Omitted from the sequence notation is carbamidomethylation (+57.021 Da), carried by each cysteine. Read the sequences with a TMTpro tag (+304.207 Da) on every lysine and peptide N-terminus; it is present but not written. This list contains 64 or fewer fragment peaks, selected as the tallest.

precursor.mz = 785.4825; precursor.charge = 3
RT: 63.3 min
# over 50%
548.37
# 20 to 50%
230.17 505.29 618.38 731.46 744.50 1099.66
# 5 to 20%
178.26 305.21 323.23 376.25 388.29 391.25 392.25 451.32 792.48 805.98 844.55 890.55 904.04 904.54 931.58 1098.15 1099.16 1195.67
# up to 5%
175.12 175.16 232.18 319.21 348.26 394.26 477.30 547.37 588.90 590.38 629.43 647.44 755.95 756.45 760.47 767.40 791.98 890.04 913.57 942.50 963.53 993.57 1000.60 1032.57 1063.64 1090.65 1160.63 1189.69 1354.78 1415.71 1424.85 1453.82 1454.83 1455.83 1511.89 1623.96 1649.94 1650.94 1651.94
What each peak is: y1 +K at 451.32 | y2 +P at 548.37 | y3 +V at 647.44 | y4 +P at 744.50 | y5++ +K at 588.90 | y8++ +SSC at 755.95 | b1 +A at 376.25 | b2 +E at 505.29 | b3 +I at 618.38 | b4 +L at 731.46 | b5 +L at 844.55 | b6 +S at 931.58 | b9++ +SCK at 805.98 | b11++ +PV at 904.04 | y3-H2O at 629.43 | b6-H2O at 913.57 | b7-H2O at 1000.60 | b8-H2O at 1160.63 | a1 at 348.26 | a2 at 477.30 | a3 at 590.38 | int SSCK at 767.40 | intact tag at 305.21 | y8++ 13C at 756.45 | b11++ 13C at 904.54
Best candidate: AEILLSSCKPVPK - 99%
Calculated monoisotopic mass: 2353.4225 Da
Precursor error: +1.4 ppm
Matched intensity: 62%
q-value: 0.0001
Protein match: Nexilin (Nexn, A0A0G2JEX1)
Protein's organism: Mus musculus
Precursor neutral mass: 2353.426 Da

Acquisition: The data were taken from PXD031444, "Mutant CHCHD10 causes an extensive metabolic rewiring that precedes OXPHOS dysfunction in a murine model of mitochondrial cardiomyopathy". Organism(s): Mus musculus. Experimental condition: material: heart. Enzyme: trypsin. MS/MS on Orbitrap Fusion Lumos, fragmentation by HCD.